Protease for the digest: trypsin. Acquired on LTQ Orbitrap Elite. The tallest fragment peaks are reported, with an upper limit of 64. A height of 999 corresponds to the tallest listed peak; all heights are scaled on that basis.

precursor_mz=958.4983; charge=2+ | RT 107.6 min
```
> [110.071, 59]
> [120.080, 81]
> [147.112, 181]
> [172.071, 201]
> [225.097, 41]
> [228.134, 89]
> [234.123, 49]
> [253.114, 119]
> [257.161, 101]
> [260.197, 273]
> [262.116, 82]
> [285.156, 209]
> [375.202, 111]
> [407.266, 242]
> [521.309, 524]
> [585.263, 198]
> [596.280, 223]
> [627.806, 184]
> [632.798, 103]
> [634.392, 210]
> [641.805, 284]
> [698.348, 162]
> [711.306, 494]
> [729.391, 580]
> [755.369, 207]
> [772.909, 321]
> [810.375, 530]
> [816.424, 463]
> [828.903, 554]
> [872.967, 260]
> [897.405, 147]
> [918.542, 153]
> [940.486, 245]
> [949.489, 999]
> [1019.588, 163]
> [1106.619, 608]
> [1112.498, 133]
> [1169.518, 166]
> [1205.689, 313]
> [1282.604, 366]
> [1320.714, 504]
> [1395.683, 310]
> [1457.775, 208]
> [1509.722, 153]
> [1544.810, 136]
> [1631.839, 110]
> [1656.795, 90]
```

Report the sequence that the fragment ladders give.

The precursor has m/z 958.4983 and charge 2+, which gives a neutral mass of 1914.982 Da.

Beginning at water plus a proton (19.018), read the y ions from the C-terminus:
y1 147.112: +128.094 = K
y2 260.197: +113.085 = L/I
y3 407.266: +147.069 = F
y4 521.309: +114.043 = N
y5 634.392: +113.083 = L/I
y ion 918.542: +284.150 = a gap, perhaps Q + R
y ion 1019.588: +101.046 = T
y ion 1106.619: +87.031 = S
y ion 1205.689: +99.070 = V
y ion 1320.714: +115.025 = D
y ion 1457.775: +137.061 = H
y ion 1544.810: +87.035 = S
y ion 1631.839: +87.029 = S
What remains between the final y ion and the whole peptide (MH+)? 284.15 = a gap, perhaps Q + R

Reading the b ions from the N-terminus, with a proton (1.007) as the start:
b2 172.071: +171.064 = a gap, perhaps G + N
b3 285.156: +113.085 = L/I
b ion 596.280: +311.124 = a stretch of undetermined residues
b ion 711.306: +115.026 = D
b ion 810.375: +99.069 = V
b ion 897.405: +87.030 = S
b ion 1112.498: +215.093 = a gap, perhaps N + T, or Q + S
b ion 1169.518: +57.020 = G
b ion 1282.604: +113.086 = L/I
b ion 1395.683: +113.079 = L/I
b ion 1509.722: +114.039 = N
b ion 1656.795: +147.073 = F
What remains between the final b ion and the whole peptide (MH+, less water)? 241.18 = a gap, perhaps K + L/I

Between the cleavages of b 1112.498 and y 918.542, by the precursor mass: 114.04 = N

Result: [171.064 Da]LSSHDVSTNGLLNFLK, incomplete where a mass is shown. Each L may be isoleucine.

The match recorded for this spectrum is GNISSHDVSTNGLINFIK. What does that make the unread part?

Gap 171.064 -> GN (171.064)
The whole peptide comes to 1914.980 Da, against 1914.982 measured.

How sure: 0.99
Peak assignments:
110.071 → Imm-H
120.080 → Imm-F
147.112 → y1
172.071 → b2
225.097 → SH internal
228.134 → NI internal
257.161 → a3
260.197 → y2
285.156 → b3
375.202 → INF internal
407.266 → y3
521.309 → y4
585.263 → b12++
596.280 → b6
632.798 → b13-H2O++
634.392 → y5
641.805 → b13++
698.348 → b14++
711.306 → b7
729.391 → y13++
755.369 → b15++
772.909 → y14++
810.375 → b8
816.424 → y15++
828.903 → b16++
872.967 → y16++
897.405 → b9
918.542 → y8
949.489 → precursor-H2O++
1019.588 → y9
1106.619 → y10
1112.498 → b11
1169.518 → b12
1205.689 → y11
1282.604 → b13
1320.714 → y12
1395.683 → b14
1457.775 → y13
1509.722 → b15
1544.810 → y14
1631.839 → y15
1656.795 → b16